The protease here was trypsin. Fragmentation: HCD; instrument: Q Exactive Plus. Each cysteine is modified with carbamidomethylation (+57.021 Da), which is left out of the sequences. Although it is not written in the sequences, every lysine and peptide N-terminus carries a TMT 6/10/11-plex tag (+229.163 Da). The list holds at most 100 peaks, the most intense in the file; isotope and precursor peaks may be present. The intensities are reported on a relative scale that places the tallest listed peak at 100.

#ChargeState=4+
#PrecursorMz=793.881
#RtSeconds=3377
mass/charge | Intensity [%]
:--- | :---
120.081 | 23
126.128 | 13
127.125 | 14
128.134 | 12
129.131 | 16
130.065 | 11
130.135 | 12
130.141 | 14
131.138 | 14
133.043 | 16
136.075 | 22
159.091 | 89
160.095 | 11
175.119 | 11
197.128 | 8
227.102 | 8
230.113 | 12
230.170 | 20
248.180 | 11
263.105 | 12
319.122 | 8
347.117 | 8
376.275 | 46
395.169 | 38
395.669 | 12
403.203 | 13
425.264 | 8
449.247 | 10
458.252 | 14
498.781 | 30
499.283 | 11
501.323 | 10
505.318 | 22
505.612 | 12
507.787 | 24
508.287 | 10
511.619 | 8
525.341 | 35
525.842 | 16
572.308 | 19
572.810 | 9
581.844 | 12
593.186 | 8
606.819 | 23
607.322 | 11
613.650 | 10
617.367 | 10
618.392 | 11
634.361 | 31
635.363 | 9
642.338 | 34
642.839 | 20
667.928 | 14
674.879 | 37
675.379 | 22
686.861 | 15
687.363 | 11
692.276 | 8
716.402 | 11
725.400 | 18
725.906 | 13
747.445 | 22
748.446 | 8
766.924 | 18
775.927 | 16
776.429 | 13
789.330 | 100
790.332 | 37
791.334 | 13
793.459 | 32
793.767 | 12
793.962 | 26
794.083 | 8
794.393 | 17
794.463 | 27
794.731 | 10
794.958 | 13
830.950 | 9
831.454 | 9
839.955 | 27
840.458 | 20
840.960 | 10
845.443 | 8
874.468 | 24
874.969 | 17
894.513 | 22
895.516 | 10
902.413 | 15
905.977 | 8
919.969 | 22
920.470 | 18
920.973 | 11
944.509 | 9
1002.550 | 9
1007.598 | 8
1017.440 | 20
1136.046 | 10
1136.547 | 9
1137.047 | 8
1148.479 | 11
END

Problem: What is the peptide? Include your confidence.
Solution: {"KFDIEAADTTQCWMDIPCEGGNR": "firm"}

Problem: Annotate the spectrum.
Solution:
120.081: imm F
126.128: reporter ion
127.125: reporter ion
128.134: reporter ion
129.131: reporter ion
130.135: reporter ion
130.141: reporter ion
131.138: reporter ion
133.043: imm C(cam)
159.091: imm W
160.095: imm W M+1
175.119: y1
230.170: whole tag
395.169: y7^2
395.669: y7^2 M+1
403.203: y4
425.264: b3^2
581.844: b6^2
593.186: internal CWMD
617.367: b7^2
674.879: b8^2
675.379: b8^2 M+1
692.276: y6
716.402: b9-H2O^2
725.400: b9^2
725.906: b9^2 M+1
766.924: b10-H2O^2
775.927: b10^2
776.429: b10^2 M+1
789.330: y7
790.332: y7 M+1
791.334: y7 M+2
830.950: b11-H2O^2
831.454: b11-H2O^2 M+1
839.955: b11^2
840.458: b11^2 M+1
840.960: b11^2 M+2
902.413: y8
919.969: b12^2
920.470: b12^2 M+1
920.973: b12^2 M+2
1017.440: y9
1136.046: b15^2
1136.547: b15^2 M+1
1137.047: b15^2 M+2
1148.479: y10

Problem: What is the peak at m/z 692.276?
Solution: The identity of the m/z 692.276 peak is y6: the last 6 residues (CEGGNR), charge 1+.

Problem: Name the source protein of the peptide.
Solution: Adenylyl-sulfate reductase subunit beta (aprB, A0A6P1ZM66), residues 145 to 167.

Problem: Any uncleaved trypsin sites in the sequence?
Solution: Missed cleavage count: 1; located after K1.

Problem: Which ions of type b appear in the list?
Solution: b3, b6, b7, b8, b9, b10, b11, b12 and b15.